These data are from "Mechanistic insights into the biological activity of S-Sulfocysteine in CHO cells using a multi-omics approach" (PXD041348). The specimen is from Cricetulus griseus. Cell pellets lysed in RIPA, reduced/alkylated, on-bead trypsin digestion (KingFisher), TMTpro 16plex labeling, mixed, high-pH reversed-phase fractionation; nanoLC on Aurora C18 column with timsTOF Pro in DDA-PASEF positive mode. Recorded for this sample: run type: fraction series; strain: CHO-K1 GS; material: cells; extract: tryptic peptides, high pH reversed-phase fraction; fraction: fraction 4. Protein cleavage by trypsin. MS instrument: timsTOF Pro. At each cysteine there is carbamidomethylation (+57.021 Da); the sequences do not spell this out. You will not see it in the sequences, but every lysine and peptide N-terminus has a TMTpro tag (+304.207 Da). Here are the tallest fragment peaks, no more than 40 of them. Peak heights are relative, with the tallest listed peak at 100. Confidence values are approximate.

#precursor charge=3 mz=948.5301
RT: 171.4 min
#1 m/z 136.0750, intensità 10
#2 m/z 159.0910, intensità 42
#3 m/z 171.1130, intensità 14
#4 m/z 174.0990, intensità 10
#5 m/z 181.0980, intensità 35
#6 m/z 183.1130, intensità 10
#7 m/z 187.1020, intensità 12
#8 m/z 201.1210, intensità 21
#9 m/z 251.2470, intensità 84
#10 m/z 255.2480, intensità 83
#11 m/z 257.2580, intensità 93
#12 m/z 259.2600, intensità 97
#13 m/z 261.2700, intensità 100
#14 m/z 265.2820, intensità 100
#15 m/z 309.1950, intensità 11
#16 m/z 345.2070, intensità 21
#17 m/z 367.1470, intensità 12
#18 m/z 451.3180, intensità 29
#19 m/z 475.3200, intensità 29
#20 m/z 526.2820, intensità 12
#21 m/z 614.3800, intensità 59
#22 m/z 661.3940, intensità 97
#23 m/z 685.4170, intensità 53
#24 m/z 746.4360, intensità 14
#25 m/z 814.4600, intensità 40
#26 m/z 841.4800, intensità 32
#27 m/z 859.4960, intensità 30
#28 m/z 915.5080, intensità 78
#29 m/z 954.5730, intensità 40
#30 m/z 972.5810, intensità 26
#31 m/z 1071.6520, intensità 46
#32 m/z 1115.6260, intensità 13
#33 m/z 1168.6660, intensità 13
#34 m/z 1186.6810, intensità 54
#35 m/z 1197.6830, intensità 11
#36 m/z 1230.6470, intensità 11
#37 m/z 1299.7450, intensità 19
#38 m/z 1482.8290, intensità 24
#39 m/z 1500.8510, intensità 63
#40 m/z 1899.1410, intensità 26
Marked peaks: Imm-Y = 136.0750 | Imm-W = 159.0910 | internal SL-H2O = 183.1130 | internal SL = 201.1210 | y1 = 451.3180 | b2 = 475.3200 | internal PTLVD = 526.2820 | y2 = 614.3800 | b3 = 661.3940 | y3 = 685.4170 | y4 = 814.4600 | b5-H2O = 841.4800 | b5 = 859.4960 | y5 = 915.5080 | b6-H2O = 954.5730 | b6 = 972.5810 | b7 = 1071.6520 | y7 = 1115.6260 | b8-H2O = 1168.6660 | b8 = 1186.6810 | y8 = 1230.6470 | b9 = 1299.7450 | b11-H2O = 1482.8290
Suggested sequence: AVWPTLVDINSLDSLTEAYK - firm
Elemental formula: C118[13C]14H209N25[15N]4O39
Monoisotopic mass: 2842.5614 Da
Matched intensity: 50%
Stretches of unproven order: A1-V2, P4-T5, N10-L12, S14-L15